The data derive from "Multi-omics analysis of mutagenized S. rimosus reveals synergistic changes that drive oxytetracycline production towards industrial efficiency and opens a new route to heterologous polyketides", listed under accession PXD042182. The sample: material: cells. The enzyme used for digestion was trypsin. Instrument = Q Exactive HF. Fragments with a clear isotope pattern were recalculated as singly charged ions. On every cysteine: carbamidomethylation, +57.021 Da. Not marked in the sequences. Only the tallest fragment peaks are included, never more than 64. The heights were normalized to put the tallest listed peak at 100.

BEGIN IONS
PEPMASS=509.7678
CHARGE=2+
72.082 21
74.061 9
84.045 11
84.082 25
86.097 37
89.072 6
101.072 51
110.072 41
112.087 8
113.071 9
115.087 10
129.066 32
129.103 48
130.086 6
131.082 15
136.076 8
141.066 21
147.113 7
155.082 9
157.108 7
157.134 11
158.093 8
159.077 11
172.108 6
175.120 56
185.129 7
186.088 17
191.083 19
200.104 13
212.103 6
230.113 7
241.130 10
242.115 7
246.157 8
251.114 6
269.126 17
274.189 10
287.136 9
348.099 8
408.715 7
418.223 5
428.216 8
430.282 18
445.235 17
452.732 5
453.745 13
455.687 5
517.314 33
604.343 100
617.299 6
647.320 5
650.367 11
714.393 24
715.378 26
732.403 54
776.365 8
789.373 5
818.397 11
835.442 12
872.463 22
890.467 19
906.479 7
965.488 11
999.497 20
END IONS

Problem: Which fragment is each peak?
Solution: 175.120 y1, 274.189 y2, 430.282 y4, 517.314 y5, 604.343 y6, 732.403 y7, 890.467 y9, 129.066 b2, 186.088 b3, 287.136 b4, 157.108 y1-H2O, 714.393 y7-H2O, 715.378 y7-NH3, 408.715 y8-NH3++, 872.463 y9-H2O, 269.126 b4-H2O, 101.072 a2, 158.093 a3, 131.082 int. GT-CO, 141.066 int. GT-H2O, 159.077 int. GT, 212.103 int. TQ-H2O, 230.113 int. TQ, 72.082 imm V, 74.061 imm T, 84.045 imm Q-NH3, 112.087 imm R-NH3

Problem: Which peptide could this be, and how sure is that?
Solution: GAGTQSSGVVR
Confidence: 99%

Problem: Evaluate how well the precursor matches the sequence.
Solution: Expected m/z 509.7674; deviation +0.7 ppm.

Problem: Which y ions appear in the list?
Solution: y1, y2, y4, y5, y6, y7 and y9.

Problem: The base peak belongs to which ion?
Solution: m/z 604.343 is assigned as y6, that is, the last 6 residues (SSGVVR), charge 1+.